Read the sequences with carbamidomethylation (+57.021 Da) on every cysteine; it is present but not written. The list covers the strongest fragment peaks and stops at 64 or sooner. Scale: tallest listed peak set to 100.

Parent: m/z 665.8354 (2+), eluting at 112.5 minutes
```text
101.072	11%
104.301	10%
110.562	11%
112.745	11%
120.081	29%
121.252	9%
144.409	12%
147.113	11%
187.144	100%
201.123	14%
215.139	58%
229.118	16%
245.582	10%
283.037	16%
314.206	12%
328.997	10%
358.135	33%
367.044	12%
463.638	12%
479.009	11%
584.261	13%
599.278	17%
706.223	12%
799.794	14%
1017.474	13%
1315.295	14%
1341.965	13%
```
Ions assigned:
  120.08 immonium F
  187.14 a2+
  201.12 internal VE-CO
  215.14 b2+
  229.12 internal VE
  314.21 b3+
  358.14 y3+
  599.28 y6+
Peptide matches: {"TLVEFAAGLAHDS": "highly likely, 90%"}
Modified residues: none
Chemical formula: C59H91N15O20
Calculated monoisotopic mass: 1329.6565 Da
Precursor mass error: -0.2 ppm
Explained intensity: 55%
Bonds covered: 4 of 12
Protein: Cytosol aminopeptidase (LAP3, A0A671YJU8)
Residues: 506-518
Precursor neutral mass: 1329.656 Da

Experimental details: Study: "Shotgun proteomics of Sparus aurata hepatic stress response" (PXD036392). This sample is of Sparus aurata origin. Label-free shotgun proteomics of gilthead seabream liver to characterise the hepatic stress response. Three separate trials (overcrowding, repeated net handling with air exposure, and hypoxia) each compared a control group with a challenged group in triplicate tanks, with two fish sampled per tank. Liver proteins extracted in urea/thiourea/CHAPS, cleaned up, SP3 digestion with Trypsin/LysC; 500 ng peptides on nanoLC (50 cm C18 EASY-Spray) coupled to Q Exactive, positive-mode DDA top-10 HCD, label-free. Conditions of this sample: material: liver; trial: net handling; time: 45 days. Proteins were digested with trypsin. Acquisition instrument: Q Exactive.